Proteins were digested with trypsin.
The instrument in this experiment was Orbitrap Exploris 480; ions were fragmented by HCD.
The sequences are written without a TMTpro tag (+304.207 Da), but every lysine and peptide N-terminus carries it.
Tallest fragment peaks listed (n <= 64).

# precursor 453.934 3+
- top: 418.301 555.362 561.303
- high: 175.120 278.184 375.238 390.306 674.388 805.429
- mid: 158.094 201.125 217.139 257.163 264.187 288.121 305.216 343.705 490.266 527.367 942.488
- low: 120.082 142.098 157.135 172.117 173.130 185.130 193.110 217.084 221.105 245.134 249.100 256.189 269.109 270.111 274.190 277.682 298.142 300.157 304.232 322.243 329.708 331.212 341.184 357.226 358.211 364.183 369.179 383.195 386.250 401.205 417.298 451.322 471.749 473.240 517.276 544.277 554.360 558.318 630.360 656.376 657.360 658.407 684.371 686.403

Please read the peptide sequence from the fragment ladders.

A precursor at m/z 453.934 with charge 3+ means a neutral mass of 1358.780 Da.

In the y series, reading runs from the C-terminus and begins at water plus a proton (19.018):
y1 175.120: +156.102 = R
y2 274.190: +99.070 = V
y3 375.238: +101.048 = T
y4 490.266: +115.028 = D
y5 561.303: +71.037 = A
y6 674.388: +113.085 = L/I
y7 805.429: +131.041 = M
y8 942.488: +137.059 = H
Difference between MH+ and the last y ion: 417.30 = L/I with the terminal +304.21

The b ions, taken from the N-terminus, build up from a proton (1.007):
b1 418.301: +417.294 = L/I with the terminal +304.21
b2 555.362: +137.061 = H
b3 686.403: +131.041 = M

This spectrum was matched to LHMIADTVR, which has a computed mass of 1358.766 Da. Caveat: nothing in these steps tells L from I.

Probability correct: 99%
Labelled peaks: 157.135 -> internal IA-28, 158.094 -> y1-17, 173.130 -> internal TV-28, 175.120 -> y1, 185.130 -> internal IA, 201.125 -> internal TV, 217.084 -> internal DT, 217.139 -> internal MI-28, 245.134 -> internal MI, 257.163 -> y2-17, 269.109 -> internal HM, 270.111 -> internal ADT-18, 274.190 -> y2, 278.184 -> b2^2, 288.121 -> internal ADT, 300.157 -> internal IAD, 305.216 -> whole tag, 343.705 -> b3^2, 357.226 -> y3-18, 358.211 -> y3-17, 375.238 -> y3, 390.306 -> a1, 401.205 -> internal IADT, 418.301 -> b1, 471.749 -> y8^2, 473.240 -> y4-17, 490.266 -> y4, 527.367 -> a2, 544.277 -> y5-17, 555.362 -> b2, 561.303 -> y5, 656.376 -> y6-18, 657.360 -> y6-17, 658.407 -> a3, 674.388 -> y6, 686.403 -> b3, 805.429 -> y7, 942.488 -> y8